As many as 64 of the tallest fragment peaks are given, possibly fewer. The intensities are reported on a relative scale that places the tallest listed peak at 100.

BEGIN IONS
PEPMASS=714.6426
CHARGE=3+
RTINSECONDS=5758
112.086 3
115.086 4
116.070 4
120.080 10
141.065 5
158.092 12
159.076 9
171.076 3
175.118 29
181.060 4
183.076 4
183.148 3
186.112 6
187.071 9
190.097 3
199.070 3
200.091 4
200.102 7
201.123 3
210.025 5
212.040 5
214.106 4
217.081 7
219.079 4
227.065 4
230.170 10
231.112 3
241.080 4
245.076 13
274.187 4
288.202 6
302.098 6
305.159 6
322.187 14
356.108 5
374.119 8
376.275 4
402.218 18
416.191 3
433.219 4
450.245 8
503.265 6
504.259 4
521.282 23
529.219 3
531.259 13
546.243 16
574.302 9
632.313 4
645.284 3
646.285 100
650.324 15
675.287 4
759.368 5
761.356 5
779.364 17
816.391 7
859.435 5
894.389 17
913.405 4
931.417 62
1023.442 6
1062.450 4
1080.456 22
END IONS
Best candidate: (+229.16)-GDEDLGDMGEDEEAQFR
Confidence: high
Modifications: a TMT 6/10/11-plex tag on the N-terminus; Chemical formula: C84[13C]4H133N22[15N]O37S; Precursor mass error: +0.1 ppm; Intensity explained: 79%; Cleavages seen: 15 of 16; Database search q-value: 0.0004; Protein match: EF-hand calcium-binding domain-containing protein 4B (CRACR2A, Q9BSW2); Species: Homo sapiens; Neutral mass: 2140.906 Da; Stretches of unproven order: G1-D2
Fragment ions:
| m/z | ion |
|---|---|
| 175.118 | y1 |
| 322.187 | y2 |
| 450.245 | y3 |
| 521.282 | y4 |
| 650.324 | y5 |
| 779.364 | y6 |
| 894.389 | y7 |
| 1023.442 | y8 |
| 1080.456 | y9 |
| 402.218 | b2 |
| 531.259 | b3 |
| 646.285 | b4 |
| 759.368 | b5 |
| 816.391 | b6 |
| 931.417 | b7 |
| 1062.450 | b8 |
| 158.092 | y1-17 |
| 305.159 | y2-17 |
| 433.219 | y3-17 |
| 504.259 | y4-17 |
| 632.313 | y5-18 |
| 761.356 | y6-18 |
| 913.405 | b7-18 |
| 503.265 | a3 |
| 159.076 | internal GE-28 |
| 187.071 | internal GE |
| 200.102 | internal AQ |
| 217.081 | internal DE-28 |
| 227.065 | internal DE-18 |
| 245.076 | internal DE |
| 302.098 | internal GED |
| 356.108 | internal EDE-18 |
| 374.119 | internal EDE |
| 112.086 | immonium R-17 |
| 120.080 | immonium F |
| 230.170 | tag ion |

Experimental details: The biological source of the sample is Homo sapiens. The sample: strain: MIA PaCa-2; material: cells. Protein digestion was performed with trypsin. Note that the instrument was Q Exactive.